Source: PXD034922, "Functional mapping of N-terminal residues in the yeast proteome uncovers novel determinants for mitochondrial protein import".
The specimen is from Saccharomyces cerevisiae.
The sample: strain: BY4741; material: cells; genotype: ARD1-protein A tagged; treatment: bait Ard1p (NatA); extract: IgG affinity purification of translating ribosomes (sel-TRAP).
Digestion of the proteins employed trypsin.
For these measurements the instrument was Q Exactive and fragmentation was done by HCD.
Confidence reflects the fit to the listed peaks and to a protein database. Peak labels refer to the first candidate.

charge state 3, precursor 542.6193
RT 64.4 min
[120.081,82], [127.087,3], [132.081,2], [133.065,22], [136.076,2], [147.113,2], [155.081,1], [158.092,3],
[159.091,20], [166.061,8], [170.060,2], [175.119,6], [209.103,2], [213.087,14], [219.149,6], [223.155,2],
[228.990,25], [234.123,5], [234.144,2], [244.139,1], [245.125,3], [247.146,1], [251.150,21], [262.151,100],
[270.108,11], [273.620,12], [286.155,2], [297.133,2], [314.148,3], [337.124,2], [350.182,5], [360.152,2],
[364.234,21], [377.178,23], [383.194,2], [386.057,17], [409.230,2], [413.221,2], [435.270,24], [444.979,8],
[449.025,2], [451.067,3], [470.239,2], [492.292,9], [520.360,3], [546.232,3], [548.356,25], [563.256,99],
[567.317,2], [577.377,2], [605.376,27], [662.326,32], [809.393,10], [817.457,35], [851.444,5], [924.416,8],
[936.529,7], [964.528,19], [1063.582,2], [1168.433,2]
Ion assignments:
* 120.081 = F immonium
* 127.087 = int(GP-CO)
* 155.081 = int(GP)
* 158.092 = y1-NH3
* 159.091 = W immonium
* 175.119 = y1
* 213.087 = int(PD)
* 219.149 = int(FV-CO)
* 223.155 = a2
* 244.139 = y2-H2O
* 245.125 = y2-NH3
* 247.146 = int(FV)
* 251.150 = b2
* 262.151 = y2
* 270.108 = int(GPD)
* 273.620 = y4-NH3++
* 286.155 = int(VW)
* 360.152 = y3-NH3
* 364.234 = b3
* 377.178 = y3
* 383.194 = int(LGPD)
* 409.230 = b8++
* 435.270 = b4
* 520.360 = a5
* 546.232 = y4-NH3
* 548.356 = b5
* 563.256 = y4
* 605.376 = b6
* 662.326 = y5
* 809.393 = y6
* 817.457 = b8
* 924.416 = y7
* 936.529 = a9
* 964.528 = b9
Peptide: IHIALGPDFVWDSR (confidence 99%)
Modified residues: none
Formula: C76H112N20O20
Explained intensity: 82%
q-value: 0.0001
Species: Saccharomyces cerevisiae
Measured neutral mass: 1624.836 Da